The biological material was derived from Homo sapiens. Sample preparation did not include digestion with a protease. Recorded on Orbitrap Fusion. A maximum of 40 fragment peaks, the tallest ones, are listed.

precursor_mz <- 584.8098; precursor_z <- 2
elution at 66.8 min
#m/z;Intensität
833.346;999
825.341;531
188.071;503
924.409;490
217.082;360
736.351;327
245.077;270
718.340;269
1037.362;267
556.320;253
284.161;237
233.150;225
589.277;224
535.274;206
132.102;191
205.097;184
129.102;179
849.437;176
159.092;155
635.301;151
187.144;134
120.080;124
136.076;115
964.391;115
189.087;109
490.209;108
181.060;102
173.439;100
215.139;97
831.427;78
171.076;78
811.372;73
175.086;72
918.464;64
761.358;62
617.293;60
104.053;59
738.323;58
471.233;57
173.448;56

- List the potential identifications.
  {"KEETFTLSTI": 0.99}

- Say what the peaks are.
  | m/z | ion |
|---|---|
| 132.102 | y1 +I |
| 233.150 | y2 +T |
| 635.301 | b5 |
| 736.351 | b6 +T |
| 849.437 | b7 +L |
| 215.139 | y2-H2O |
| 617.293 | b5-H2O |
| 718.340 | b6-H2O |
| 831.427 | b7-H2O |
| 918.464 | b8-H2O |
| 120.080 | imm(F) |

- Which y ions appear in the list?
  y1 and y2.

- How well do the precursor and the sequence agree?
  We calculate m/z 584.8084, so the error is +2.3 ppm.